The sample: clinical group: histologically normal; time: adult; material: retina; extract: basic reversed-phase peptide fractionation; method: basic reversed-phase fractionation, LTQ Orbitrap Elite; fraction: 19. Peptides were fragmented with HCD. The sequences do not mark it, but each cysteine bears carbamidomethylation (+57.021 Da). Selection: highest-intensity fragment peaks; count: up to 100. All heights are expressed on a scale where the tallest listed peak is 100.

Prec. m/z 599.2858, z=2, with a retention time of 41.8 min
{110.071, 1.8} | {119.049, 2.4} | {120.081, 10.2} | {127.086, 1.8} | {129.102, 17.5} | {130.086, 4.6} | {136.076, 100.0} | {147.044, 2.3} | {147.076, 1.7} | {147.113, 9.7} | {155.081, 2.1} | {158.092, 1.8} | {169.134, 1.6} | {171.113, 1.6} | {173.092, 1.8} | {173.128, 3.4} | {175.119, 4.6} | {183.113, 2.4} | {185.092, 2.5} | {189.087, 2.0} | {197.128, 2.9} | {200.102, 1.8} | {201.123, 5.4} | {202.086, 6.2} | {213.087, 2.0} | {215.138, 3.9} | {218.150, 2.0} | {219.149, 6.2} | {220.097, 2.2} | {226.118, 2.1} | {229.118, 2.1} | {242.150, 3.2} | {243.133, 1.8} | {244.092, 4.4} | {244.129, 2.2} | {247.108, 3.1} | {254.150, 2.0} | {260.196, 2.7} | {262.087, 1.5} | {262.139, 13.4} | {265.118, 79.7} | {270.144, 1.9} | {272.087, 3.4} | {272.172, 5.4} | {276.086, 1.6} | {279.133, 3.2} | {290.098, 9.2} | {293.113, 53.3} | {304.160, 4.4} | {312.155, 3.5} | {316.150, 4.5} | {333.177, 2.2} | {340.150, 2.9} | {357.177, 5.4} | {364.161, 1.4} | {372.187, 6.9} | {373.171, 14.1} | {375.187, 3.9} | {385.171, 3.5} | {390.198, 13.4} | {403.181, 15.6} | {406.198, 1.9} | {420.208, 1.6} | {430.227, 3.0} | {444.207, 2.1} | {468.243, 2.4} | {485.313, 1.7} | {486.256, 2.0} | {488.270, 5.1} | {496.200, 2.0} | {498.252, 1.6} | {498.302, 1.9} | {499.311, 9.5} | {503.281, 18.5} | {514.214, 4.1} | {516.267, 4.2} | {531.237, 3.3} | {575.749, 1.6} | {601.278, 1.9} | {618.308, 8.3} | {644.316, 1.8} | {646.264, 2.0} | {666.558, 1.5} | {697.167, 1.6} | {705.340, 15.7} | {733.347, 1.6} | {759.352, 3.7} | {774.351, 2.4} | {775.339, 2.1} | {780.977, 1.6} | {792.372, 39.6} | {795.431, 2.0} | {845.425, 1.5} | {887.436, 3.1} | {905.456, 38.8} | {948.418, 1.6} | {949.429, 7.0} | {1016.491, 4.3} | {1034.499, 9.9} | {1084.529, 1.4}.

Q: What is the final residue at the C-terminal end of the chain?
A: It is lysine (K).

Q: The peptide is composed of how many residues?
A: Its length is 10 residues.

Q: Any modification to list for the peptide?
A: Modifications to report: none.

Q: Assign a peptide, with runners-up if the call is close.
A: YELSSDLQDK, very strong, 99%

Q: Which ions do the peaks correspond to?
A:
129.102: y1-H2O
130.086: y1-NH3
136.076: imm(Y)
147.113: y1
173.128: int. LS-CO
183.113: int. LS-H2O
201.123: int. LS
215.138: int. EL-CO
229.118: int. DL
242.150: int. LQ
243.133: int. EL
244.092: int. QD
244.129: y2-H2O
262.139: y2
265.118: a2
272.087: int. SSD-H2O
290.098: int. SSD
293.113: b2
316.150: int. SDL
357.177: int. DLQ
372.187: y3-H2O
373.171: y3-NH3
390.198: y3
403.181: int. LSSD
406.198: b3
444.207: int. SDLQ
486.256: y4-NH3
503.281: y4
601.278: y5-NH3
618.308: y5
705.340: y6
775.339: y7-NH3
792.372: y7
905.456: y8
1016.491: y9-H2O
1034.499: y9

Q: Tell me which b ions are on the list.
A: b2 and b3.

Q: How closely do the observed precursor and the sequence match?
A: Theoretical m/z 599.2853; mass error +0.8 ppm.

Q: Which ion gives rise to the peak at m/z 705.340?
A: The m/z 705.340 peak is y6, meaning the last 6 residues (SDLQDK), charge 1+.